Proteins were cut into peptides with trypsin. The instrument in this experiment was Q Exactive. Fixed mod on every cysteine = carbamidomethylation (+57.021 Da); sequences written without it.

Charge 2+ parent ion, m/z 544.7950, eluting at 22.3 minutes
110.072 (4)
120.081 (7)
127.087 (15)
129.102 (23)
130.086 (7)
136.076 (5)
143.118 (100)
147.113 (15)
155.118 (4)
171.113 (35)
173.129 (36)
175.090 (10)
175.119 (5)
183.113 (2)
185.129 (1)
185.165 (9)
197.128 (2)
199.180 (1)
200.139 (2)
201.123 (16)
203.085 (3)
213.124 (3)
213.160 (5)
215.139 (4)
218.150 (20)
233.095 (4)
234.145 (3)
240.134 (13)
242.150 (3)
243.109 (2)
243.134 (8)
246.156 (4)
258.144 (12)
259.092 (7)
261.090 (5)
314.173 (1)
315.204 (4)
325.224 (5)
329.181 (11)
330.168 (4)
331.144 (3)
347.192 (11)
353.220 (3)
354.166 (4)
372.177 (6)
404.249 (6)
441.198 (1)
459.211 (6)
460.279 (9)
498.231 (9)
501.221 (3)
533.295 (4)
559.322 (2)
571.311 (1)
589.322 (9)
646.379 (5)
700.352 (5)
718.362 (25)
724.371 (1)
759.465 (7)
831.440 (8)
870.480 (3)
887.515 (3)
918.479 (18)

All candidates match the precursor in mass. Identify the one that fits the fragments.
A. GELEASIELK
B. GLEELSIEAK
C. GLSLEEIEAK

C, i.e. GLSLEEIEAK. Matched fragment ions of the b and y series: 2 for A, 6 for B and 10 for C.

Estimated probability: 0.99
Assignments:
y1-H2O: 129.102
y1-NH3: 130.086
a2: 143.118
y1: 147.113
b2: 171.113
y2-H2O: 200.139
y2-NH3: 201.123
int LE-CO: 215.139
y2: 218.150
b3-H2O: 240.134
int LE: 243.134
b3: 258.144
int EE: 259.092
int IEA: 314.173
y3-H2O: 329.181
y3-NH3: 330.168
y3: 347.192
b4-H2O: 353.220
int LEE-H2O: 354.166
int LEE: 372.177
int SLEE: 459.211
y4: 460.279
int EEIE: 501.221
y5-H2O: 571.311
y5: 589.322
y6-H2O: 700.352
y6: 718.362
y7: 831.440
y8: 918.479